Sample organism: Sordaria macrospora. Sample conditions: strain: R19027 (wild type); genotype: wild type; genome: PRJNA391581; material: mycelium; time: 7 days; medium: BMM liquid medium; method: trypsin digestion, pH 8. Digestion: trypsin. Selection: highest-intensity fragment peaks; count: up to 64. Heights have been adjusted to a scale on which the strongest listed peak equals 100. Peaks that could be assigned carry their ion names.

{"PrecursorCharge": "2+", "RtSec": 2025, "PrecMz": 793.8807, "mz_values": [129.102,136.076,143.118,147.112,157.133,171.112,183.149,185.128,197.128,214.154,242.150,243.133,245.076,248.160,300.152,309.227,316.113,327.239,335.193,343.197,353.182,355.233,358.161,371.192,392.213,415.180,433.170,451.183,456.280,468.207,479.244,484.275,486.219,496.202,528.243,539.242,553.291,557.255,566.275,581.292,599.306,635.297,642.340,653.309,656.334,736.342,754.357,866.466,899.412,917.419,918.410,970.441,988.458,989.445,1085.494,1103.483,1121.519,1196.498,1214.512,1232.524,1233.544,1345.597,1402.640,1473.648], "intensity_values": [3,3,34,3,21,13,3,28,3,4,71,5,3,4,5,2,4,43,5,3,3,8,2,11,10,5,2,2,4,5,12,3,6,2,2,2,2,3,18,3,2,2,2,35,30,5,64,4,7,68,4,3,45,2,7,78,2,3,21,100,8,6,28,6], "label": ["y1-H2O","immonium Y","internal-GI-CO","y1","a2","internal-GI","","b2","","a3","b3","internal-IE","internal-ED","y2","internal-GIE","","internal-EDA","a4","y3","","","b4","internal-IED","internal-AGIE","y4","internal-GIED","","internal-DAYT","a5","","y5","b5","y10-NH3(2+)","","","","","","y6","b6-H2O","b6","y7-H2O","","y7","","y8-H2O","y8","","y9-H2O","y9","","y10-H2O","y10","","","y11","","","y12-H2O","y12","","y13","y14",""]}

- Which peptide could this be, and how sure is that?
  1) LAGIEDAYTSSSGSTK | 99%

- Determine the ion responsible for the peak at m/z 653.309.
  m/z 653.309 is identified as y7, representing the last 7 residues (SSSGSTK), charge 1+.